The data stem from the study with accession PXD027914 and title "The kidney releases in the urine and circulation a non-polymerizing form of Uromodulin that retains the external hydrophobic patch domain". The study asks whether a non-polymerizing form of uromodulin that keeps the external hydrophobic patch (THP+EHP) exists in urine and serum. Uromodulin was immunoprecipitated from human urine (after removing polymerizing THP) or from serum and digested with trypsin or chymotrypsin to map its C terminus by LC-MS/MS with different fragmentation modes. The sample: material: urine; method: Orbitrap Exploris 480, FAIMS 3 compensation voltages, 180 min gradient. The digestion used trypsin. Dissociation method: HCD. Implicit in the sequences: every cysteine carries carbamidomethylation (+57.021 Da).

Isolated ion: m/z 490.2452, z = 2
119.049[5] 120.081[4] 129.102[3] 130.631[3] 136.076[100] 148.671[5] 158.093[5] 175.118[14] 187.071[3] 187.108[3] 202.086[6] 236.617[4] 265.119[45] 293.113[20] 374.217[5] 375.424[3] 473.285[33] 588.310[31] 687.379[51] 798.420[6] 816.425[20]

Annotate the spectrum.
175.118 [y1 +R], 374.217 [y3 +QA], 473.285 [y4 +V], 588.310 [y5 +D], 687.379 [y6 +V], 816.425 [y7 +E], 293.113 [b2 +YE], 158.093 [y1-NH3], 798.420 [y7-H2O], 265.119 [a2], 136.076 [Y immonium]

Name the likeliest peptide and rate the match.
YEVDVQAR (confident)

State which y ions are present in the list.
y1, y3, y4, y5, y6 and y7.

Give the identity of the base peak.
m/z: 136.076 | Ion: Y immonium | Description: the immonium ion of tyrosine

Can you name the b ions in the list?
b2.

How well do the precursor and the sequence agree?
m/z (calc) = 490.2458; error = -1.2 ppm.